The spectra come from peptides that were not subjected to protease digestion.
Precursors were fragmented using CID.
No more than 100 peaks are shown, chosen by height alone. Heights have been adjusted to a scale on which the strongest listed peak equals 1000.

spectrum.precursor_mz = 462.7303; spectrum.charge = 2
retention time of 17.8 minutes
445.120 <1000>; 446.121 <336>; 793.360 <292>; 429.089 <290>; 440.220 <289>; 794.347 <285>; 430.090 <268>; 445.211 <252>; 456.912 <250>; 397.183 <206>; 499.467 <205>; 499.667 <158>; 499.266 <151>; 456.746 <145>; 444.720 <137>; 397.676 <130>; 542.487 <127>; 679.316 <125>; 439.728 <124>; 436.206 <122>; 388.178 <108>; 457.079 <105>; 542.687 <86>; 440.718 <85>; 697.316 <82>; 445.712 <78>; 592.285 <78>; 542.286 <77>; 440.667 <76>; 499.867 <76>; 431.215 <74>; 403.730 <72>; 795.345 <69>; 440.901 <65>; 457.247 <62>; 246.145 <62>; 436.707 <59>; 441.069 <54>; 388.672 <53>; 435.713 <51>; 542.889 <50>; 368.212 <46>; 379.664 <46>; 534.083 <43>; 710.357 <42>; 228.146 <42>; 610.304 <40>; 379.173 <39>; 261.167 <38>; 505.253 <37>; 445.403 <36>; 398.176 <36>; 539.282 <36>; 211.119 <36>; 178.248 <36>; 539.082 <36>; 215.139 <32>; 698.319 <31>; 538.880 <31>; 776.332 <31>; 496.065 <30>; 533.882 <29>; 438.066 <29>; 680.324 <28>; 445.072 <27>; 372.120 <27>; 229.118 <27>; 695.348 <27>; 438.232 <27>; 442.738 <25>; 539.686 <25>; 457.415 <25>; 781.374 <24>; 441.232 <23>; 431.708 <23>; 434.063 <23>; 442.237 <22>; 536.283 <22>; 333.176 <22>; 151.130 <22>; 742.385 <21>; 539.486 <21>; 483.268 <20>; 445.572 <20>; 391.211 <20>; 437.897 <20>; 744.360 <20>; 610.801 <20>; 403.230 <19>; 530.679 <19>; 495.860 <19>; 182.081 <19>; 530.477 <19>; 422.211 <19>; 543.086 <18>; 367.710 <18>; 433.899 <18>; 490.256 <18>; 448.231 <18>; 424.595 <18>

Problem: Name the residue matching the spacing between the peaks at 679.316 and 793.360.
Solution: The gap comes to 114.044. The residue that fits is asparagine (N), residue mass 114.043.

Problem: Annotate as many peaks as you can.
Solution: 246.145 (y2) | 333.176 (y3) | 697.316 (y7) | 228.146 (b2) | 391.211 (b3) | 448.231 (b4) | 505.253 (b5) | 592.285 (b6) | 679.316 (b7) | 793.360 (b8) | 397.183 (b8^2) | 229.118 (y2-17) | 211.119 (b2-17) | 776.332 (b8-17) | 388.178 (b8-18^2) | 388.672 (b8-17^2) | 680.324 (b7 13C) | 698.319 (y7 13C)

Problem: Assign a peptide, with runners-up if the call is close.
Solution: ARYGGSSNI
How sure: 99%

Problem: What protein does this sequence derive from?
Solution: Nuclear receptor coactivator 3 (NCOA3, Q9Y6Q9), residues 431 to 439.

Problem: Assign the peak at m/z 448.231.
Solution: m/z 448.231 is identified as b4, representing the first 4 residues (ARYG), charge 1+.